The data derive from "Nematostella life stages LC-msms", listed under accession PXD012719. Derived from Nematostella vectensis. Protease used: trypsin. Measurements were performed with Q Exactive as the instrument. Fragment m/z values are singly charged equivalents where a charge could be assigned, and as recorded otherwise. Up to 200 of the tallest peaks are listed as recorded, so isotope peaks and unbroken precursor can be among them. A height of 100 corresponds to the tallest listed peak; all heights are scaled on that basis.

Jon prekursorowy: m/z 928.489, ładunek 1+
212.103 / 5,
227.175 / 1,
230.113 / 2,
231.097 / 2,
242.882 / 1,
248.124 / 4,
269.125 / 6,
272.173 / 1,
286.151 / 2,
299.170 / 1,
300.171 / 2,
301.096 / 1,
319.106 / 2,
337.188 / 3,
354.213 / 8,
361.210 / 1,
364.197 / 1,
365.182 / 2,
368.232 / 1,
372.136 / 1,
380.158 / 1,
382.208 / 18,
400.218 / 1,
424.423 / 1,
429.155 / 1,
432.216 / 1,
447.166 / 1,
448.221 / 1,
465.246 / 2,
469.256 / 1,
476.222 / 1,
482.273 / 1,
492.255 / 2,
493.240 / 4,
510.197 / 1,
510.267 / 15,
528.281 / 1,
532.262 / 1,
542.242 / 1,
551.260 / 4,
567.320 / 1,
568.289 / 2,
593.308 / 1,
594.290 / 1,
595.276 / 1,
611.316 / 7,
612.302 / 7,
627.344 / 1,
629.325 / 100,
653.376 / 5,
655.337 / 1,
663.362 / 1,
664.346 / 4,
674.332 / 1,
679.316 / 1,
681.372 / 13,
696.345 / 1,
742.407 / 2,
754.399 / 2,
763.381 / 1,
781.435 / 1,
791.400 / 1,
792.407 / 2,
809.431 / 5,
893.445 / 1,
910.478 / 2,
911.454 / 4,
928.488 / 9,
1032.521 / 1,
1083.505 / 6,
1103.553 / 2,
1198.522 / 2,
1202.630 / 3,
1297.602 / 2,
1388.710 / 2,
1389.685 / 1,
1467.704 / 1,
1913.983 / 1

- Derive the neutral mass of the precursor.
  927.482 Da, from (m/z − 1.00728) × 1.

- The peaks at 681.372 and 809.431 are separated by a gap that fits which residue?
  The observed gap, 128.059, agrees with the residue mass of glutamine (Q), 128.059.

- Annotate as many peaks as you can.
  [(212.103, "internal-PN"), (230.113, "y2-H2O"), (248.124, "y2"), (269.125, "internal-PNG"), (272.173, "a2"), (299.170, "internal-GIQ"), (300.171, "b2"), (361.210, "y3"), (382.208, "internal-LPNG"), (400.218, "y4-H2O"), (510.267, "internal-PNGIQ"), (551.260, "b5-NH3"), (568.289, "b5"), (611.316, "y6-H2O"), (612.302, "y6-NH3"), (629.325, "y6"), (653.376, "a6"), (663.362, "b6-H2O"), (664.346, "b6-NH3"), (681.372, "b6"), (742.407, "y7"), (781.435, "a7"), (792.407, "b7-NH3"), (809.431, "b7"), (910.478, "prec-H2O"), (911.454, "prec-NH3"), (928.488, "prec")]

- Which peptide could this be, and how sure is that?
  1. WLPNGIQT	0.99